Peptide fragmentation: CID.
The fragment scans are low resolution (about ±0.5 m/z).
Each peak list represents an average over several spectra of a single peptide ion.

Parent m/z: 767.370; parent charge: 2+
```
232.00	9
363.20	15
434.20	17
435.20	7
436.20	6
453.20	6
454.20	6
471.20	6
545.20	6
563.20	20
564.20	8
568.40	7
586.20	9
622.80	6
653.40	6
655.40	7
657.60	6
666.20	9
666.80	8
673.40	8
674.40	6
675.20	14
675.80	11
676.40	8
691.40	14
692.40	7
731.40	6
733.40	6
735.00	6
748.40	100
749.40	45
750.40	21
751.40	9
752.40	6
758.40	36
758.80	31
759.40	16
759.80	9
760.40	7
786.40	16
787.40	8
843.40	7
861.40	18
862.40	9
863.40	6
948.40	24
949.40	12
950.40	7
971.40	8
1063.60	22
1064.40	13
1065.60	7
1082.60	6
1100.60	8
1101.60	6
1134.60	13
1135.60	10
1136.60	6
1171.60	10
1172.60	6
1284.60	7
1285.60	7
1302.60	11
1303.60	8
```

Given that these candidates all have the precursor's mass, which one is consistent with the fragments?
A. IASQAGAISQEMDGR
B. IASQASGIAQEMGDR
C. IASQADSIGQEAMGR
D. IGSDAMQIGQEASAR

Best fit: C

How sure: confident
Explained peaks: y2 at 232.00, y3 at 363.20, y4 at 434.20, y4+i at 435.20, b5-H2O at 453.20, b5-NH3 at 454.20, b5 at 471.20, y5-H2O at 545.20, y5 at 563.20, y5+i at 564.20, b6-H2O at 568.40, b6 at 586.20, b7-H2O at 655.40, y13²⁺ at 675.20, y6 at 691.40, y6+i at 692.40, y7-NH3 at 731.40, y7 at 748.40, y7+i at 749.40, precursor-H2O²⁺ at 758.40, b8 at 786.40, b8+i at 787.40, y8 at 861.40, y8+i at 862.40, y9 at 948.40, y9+i at 949.40, b10 at 971.40, y10 at 1063.60, y10+i at 1064.40, b11-H2O at 1082.60, b11 at 1100.60, b11+i at 1101.60, y11 at 1134.60, y11+i at 1135.60, b12 at 1171.60, b12+i at 1172.60, b13-H2O at 1284.60, b13-NH3 at 1285.60, b13 at 1302.60, b13+i at 1303.60